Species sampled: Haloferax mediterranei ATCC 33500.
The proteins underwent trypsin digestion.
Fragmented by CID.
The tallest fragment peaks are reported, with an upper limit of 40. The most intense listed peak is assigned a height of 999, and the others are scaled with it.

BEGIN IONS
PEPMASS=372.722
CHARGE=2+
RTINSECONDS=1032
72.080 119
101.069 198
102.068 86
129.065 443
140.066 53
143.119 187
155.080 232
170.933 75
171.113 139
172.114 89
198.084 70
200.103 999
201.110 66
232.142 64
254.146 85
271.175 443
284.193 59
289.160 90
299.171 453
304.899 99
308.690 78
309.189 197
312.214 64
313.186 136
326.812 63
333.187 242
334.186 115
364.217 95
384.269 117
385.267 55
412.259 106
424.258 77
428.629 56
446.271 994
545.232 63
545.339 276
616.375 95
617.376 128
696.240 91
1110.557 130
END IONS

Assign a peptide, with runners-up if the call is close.
GAAVITGR (prob. 0.99)

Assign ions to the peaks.
72.080 → imm. V
101.069 → a2
129.065 → b2
143.119 → int. AV-CO
171.113 → int. AV
200.103 → b3
232.142 → y2
271.175 → a4
299.171 → b4
308.690 → y6²⁺
333.187 → y3
446.271 → y4
545.339 → y5
616.375 → y6

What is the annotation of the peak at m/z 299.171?
The ion at m/z 299.171 is b4, corresponding to the first 4 residues (GAAV), charge 1+.